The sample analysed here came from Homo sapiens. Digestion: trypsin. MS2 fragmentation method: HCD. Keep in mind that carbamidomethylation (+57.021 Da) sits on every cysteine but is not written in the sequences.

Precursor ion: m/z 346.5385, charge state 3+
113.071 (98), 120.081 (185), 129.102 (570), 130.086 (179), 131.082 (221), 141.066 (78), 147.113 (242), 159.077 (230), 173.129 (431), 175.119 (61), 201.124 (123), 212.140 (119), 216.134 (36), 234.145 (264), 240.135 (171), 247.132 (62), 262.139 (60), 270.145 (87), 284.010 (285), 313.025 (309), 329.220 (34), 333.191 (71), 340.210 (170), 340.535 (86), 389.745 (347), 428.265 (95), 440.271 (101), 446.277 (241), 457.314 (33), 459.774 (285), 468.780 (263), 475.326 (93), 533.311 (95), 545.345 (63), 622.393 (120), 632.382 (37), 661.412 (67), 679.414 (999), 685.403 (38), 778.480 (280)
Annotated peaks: {"120.081": "immonium F", "129.102": "y1-H2O", "130.086": "y1-NH3", "131.082": "a2", "141.066": "b2-H2O", "147.113": "y1", "159.077": "b2", "173.129": "TV-CO internal", "201.124": "TV internal", "216.134": "y2-H2O", "234.145": "y2", "329.220": "y3-H2O", "333.191": "GFK internal", "340.210": "y6++", "340.535": "p-H2O+++", "389.745": "y7++", "440.271": "y8++", "446.277": "GFKI internal", "457.314": "y4-H2O", "459.774": "y9-H2O++", "468.780": "y9++", "475.326": "y4", "622.393": "y5", "679.414": "y6", "778.480": "y7"}
Potential peptides:
  TGTVGFKISK: 99%
Mods: none | Molecular formula: C47H80N12O14 | Calculated monoisotopic mass: 1036.5917 Da | Precursor error: +1.9 ppm | Share of listed intensity explained: 78% | Order not shown by the fragments: K7-I8